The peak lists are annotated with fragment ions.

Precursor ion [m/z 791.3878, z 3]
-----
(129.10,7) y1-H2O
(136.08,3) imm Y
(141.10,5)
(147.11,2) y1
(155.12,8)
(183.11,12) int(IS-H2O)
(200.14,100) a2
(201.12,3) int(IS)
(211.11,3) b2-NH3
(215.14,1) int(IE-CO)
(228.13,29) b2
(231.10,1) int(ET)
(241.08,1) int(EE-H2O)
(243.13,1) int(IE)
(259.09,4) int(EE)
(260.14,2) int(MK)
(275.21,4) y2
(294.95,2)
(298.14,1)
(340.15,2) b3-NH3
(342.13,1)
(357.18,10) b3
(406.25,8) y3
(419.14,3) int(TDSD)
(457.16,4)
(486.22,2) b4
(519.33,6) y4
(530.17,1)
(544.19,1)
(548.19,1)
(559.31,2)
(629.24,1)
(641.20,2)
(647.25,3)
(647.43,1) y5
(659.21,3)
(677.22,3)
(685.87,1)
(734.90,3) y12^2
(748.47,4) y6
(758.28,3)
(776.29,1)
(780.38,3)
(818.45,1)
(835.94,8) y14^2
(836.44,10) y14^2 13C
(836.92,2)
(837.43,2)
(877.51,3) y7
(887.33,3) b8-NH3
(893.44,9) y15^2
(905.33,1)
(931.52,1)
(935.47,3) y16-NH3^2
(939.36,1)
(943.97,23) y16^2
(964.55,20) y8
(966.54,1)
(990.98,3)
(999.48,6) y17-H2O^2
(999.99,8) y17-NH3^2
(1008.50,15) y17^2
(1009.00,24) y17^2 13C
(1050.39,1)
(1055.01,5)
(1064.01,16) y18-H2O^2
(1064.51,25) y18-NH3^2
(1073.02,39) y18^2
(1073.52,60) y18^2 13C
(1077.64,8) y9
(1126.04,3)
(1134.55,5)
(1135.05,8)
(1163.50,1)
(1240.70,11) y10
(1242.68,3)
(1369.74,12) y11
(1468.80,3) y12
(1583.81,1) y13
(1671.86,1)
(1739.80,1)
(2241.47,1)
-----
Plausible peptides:
1) NIEETDSDVEYISETKIMKK (confident)
Modified residues: none
Molecular formula: C101H166N24O39S
Matched intensity: 85%
Source protein: MORC family CW-type zinc finger protein 1 (MORC1, Q86VD1)
Position in protein: 624-643

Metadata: Organism of origin: Homo sapiens. Proteins were cut into peptides with trypsin. The experiment used HCD for fragmentation.